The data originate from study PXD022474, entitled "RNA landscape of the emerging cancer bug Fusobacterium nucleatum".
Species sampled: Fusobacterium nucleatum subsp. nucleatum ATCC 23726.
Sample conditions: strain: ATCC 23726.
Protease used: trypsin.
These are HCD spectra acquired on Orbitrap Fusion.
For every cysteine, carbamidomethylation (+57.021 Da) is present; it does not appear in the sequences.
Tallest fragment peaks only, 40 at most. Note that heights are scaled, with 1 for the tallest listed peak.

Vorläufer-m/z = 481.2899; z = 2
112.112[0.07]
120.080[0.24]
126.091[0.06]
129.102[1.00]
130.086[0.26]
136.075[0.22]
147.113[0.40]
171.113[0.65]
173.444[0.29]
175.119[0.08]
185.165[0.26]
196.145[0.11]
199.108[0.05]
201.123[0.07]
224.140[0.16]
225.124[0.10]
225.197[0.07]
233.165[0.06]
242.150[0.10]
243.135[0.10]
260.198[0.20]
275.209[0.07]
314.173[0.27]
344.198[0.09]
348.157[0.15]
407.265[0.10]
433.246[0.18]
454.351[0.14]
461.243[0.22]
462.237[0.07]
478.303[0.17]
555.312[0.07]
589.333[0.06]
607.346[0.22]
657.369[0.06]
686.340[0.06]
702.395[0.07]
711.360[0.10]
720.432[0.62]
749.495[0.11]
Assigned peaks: 147.113 -> y1 +K, 260.198 -> y2 +I, 407.265 -> y3 +F, 478.303 -> y4 +A, 607.346 -> y5 +E, 720.432 -> y6 +L, 242.150 -> b2 +[Acetyl]-AK, 555.312 -> b5 +LEA, 129.102 -> y1-H2O, 130.086 -> y1-NH3, 589.333 -> y5-H2O, 224.140 -> b2-H2O, 225.124 -> b2-NH3, 314.173 -> int LEA, 348.157 -> int EAF, 461.243 -> int LEAF, 120.080 -> imm F
Top hit: [Acetyl]-AKLEAFIK
Est. probability: 99%
Mods: acetylation on the N-terminus | Explained intensity: 59% | Bonds covered: 6 of 7 | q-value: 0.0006 | Residues the ladder does not order: A1-K2